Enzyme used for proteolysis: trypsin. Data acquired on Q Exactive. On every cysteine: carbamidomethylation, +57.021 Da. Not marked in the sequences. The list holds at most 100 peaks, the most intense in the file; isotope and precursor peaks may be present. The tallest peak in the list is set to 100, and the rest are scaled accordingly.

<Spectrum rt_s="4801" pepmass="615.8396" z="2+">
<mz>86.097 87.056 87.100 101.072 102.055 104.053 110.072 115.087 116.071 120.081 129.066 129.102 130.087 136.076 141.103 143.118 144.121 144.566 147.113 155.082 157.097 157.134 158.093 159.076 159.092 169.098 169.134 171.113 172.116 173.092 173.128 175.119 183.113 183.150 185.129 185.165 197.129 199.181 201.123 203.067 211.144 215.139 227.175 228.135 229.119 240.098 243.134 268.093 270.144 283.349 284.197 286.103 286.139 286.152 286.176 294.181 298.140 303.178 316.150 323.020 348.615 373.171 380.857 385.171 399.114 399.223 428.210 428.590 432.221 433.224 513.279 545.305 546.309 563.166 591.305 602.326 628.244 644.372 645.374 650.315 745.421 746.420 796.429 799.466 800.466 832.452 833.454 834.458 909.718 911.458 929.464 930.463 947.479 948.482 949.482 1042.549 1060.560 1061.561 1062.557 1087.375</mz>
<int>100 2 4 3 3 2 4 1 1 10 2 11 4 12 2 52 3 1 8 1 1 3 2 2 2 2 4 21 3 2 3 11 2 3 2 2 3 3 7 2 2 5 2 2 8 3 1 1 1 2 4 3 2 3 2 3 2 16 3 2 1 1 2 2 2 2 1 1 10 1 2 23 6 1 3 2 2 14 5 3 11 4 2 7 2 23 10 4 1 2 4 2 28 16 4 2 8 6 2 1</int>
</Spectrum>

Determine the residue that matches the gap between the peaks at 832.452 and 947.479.
Observed 115.027, residue mass 115.027, matched to aspartate (D).

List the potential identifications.
GIIDSTVLEQR
Estimated confidence: 0.99

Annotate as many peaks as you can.
86.097 -> Imm-L/I, 87.100 -> Imm-L/I 13C, 101.072 -> Imm-Q, 102.055 -> Imm-E, 143.118 -> a2, 144.121 -> a2 13C, 158.093 -> y1-NH3, 171.113 -> b2, 172.116 -> b2 13C, 173.128 -> internal-TV-CO, 175.119 -> y1, 183.113 -> internal-TV-H2O, 199.181 -> internal-II-CO, 201.123 -> internal-TV, 203.067 -> internal-DS, 215.139 -> internal-LE-CO, 227.175 -> internal-II, 229.119 -> internal-ID, 243.134 -> internal-LE, 284.197 -> b3, 286.152 -> y2-NH3, 298.140 -> internal-IDS-H2O, 303.178 -> y2, 316.150 -> internal-IDS, 399.223 -> b4, 432.221 -> y3, 433.224 -> y3 13C, 545.305 -> y4, 546.309 -> y4 13C, 644.372 -> y5, 645.374 -> y5 13C, 745.421 -> y6, 746.420 -> y6 13C, 832.452 -> y7, 833.454 -> y7 13C, 834.458 -> y7 13C2, 929.464 -> y8-H2O, 930.463 -> y8-H2O 13C, 947.479 -> y8, 948.482 -> y8 13C, 949.482 -> y8 13C2, 1042.549 -> y9-H2O, 1060.560 -> y9, 1061.561 -> y9 13C, 1062.557 -> y9 13C2

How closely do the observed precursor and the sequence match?
The deviation from the calculated m/z of 615.8381 is +2.5 ppm.